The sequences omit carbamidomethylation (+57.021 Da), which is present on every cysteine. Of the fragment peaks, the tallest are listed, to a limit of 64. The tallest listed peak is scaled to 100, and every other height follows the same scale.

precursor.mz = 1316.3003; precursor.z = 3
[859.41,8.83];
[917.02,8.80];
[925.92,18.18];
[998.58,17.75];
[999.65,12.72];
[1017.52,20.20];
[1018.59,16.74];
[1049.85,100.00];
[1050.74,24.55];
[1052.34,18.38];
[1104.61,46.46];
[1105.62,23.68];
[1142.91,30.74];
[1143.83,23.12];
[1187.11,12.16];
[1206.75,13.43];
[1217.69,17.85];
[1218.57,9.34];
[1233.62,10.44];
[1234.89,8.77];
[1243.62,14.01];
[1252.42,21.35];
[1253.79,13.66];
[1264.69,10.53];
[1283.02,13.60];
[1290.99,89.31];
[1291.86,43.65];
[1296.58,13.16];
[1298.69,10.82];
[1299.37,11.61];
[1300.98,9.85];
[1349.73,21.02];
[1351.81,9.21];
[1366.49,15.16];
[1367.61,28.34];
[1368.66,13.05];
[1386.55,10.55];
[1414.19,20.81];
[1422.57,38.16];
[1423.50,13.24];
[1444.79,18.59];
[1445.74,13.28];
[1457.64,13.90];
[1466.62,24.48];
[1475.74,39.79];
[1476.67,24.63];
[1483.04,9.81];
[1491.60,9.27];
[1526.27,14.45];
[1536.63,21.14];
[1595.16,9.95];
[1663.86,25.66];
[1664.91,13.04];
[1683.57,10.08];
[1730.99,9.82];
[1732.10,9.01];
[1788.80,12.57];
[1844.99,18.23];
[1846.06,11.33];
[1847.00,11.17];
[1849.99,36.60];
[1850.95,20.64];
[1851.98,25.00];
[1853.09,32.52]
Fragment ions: 859.41 y7; 998.58 b9; 999.65 b9 M+1; 1017.52 y9; 1049.85 y20++; 1052.34 b20++; 1104.61 y10; 1105.62 y10 M+1; 1142.91 y21++; 1206.75 y22++; 1217.69 y11; 1218.57 y11 M+1; 1252.42 b24++; 1283.02 y36+++; 1290.99 y24++; 1296.58 b12; 1367.61 b13; 1368.66 b13 M+1; 1422.57 b27++; 1444.79 y13; 1445.74 y13 M+1; 1663.86 b16; 1664.91 b16 M+1; 1730.99 b33++; 1844.99 y17; 1846.06 y17 M+1; 1849.99 b17; 1850.95 b17 M+1
Assignment: TESIEEHATPNSAPAQWPGVSSLINLLSSAQDEDQPK, 0.90
Elemental formula: C169H264N46O63 | Calculated monoisotopic mass: 3945.8868 Da | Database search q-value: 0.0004 | Source protein: DmX-like protein 2 (Dmxl2, Q8BPN8)

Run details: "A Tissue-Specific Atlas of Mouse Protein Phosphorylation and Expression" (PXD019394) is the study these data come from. The sample analysed here came from Mus musculus. Experimental condition: run type: fraction series; material: brain; extract: whole proteome, in-gel tryptic digest; fraction: 2. Protease used: trypsin. For these measurements the instrument was LTQ Orbitrap and fragmentation was done by CID. Fragment tolerance: 0.5 m/z.